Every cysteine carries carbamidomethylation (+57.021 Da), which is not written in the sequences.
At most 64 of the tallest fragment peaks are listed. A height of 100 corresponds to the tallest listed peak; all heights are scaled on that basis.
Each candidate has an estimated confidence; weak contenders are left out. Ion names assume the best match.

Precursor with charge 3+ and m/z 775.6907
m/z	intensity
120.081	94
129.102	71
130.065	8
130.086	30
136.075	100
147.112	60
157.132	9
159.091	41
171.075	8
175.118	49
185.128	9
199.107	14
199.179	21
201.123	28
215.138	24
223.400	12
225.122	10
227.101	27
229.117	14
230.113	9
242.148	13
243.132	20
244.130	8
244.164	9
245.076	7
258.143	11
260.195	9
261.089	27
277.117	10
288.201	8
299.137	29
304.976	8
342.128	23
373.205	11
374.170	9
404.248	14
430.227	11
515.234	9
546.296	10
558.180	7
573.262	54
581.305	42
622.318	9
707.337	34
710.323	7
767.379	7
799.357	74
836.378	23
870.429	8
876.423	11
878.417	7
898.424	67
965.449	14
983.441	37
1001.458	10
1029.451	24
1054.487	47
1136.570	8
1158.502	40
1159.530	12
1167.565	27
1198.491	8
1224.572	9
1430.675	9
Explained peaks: y1 +K 147.112, y3 +KE 404.248, y6 +GMD 707.337, y7 +E 836.378, y8 +F 983.441, y9 +A 1054.487, y10 +L 1167.565, b5 573.262, b7 +PE 799.357, b8 +V 898.424, b9 +M 1029.451, b9 2+ 515.234, b10 +E 1158.502, y1-H2O 129.102, y1-NH3 130.086, y2-H2O 258.143, y2-NH3 2+ 130.065, a8 870.429, internal-LA-CO 157.132, internal-LA 185.128, internal-PE-CO 199.107, internal-EV-CO 201.123, internal-EL-CO 215.138, internal-EL-H2O 225.122, internal-PE 227.101, internal-EV 229.117, internal-EL 243.132, internal-DK 244.130, internal-ED 245.076, internal-ME 261.089, internal-FE 277.117, internal-EDP 342.128, internal-MEL 374.170, imm(F) 120.081
Candidates, best first:
1) RATEDPEVMELAFEGMDKEK	99%
Modifications: none | Monoisotopic mass: 2324.0664 Da | Bond coverage: 11 of 19 | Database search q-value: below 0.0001 | Taxon: Mus musculus | Precursor neutral mass: 2324.050 Da | Stretches of unproven order: R1-D5, P6-E7, G15-D17, K18-E19

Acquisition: The sample was prepared from Mus musculus. Experimental condition: material: male germ cells; fraction: fraction 1. Digestion of the proteins employed trypsin. Peptides were fragmented with HCD and the spectra were recorded on Q Exactive HF.